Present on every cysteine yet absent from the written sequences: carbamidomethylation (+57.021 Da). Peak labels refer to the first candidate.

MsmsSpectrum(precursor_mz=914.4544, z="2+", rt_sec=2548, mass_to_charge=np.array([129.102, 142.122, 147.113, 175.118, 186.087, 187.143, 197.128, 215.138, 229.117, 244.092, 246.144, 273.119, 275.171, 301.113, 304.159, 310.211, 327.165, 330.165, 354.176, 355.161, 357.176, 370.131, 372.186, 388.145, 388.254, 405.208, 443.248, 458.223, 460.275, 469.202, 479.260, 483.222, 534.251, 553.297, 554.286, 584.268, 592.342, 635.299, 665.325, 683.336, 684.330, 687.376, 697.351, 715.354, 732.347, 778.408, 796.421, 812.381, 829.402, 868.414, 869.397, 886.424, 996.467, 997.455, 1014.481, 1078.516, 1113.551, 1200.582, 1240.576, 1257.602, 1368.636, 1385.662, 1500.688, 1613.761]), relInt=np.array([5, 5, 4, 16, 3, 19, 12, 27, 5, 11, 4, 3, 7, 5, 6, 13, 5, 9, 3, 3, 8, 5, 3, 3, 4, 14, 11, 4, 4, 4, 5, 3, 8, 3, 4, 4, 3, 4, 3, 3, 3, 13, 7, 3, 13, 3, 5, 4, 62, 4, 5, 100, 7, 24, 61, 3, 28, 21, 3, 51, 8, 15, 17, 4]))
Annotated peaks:
y1 +R	175.118
y2 +E	304.159
y3 +T	405.208
y4 +E	534.251
y5 +T	635.299
y6 +P	732.347
y7 +P	829.402
y8 +G	886.424
y9 +Q	1014.481
y10 +V	1113.551
y11 +S	1200.582
y12 +G	1257.602
y13 +Q	1385.662
y14 +D	1500.688
y15 +L	1613.761
b2 +LT	215.138
b4 +LD	443.248
b7 +QGS	715.354
y7-NH3	812.381
y8-H2O	868.414
y8-NH3	869.397
y9-H2O	996.467
y9-NH3	997.455
y12-NH3	1240.576
y13-NH3	1368.636
y13-H2O²⁺	684.330
b2-H2O	197.128
b3-H2O	310.211
b5-H2O	553.297
b7-H2O	697.351
b8-H2O	796.421
a2	187.143
internal QG	186.087
internal LD	229.117
internal DQ	244.092
internal QGS	273.119
internal DQG	301.113
internal TLD	330.165
internal LDQ	357.176
internal QGSV	372.186
internal DQGS	388.145
internal TLDQ	458.223
Best hit: LTLDQGSVQGPPTETER
Probability correct: 99%
Other contenders: -
Modifications: none
Formula: C76H126N22O30
Theoretical neutral mass: 1826.9010 Da
Bond coverage: 15 of 16
Measured neutral mass: 1826.894 Da

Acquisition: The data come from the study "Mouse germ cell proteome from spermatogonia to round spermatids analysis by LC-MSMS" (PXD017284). The sample comes from Mus musculus. Proteomic profiling of mouse male germ cells isolated at nine sub-stages of spermatogenesis, from spermatogonia through meiosis to round spermatids. Each sample's peptides were split into five high-pH fractions and each fraction was analysed three times. Conditions of this sample: material: male germ cells; fraction: fraction 1. Digestion protease: trypsin. For these measurements the instrument was Q Exactive HF and fragmentation was done by HCD.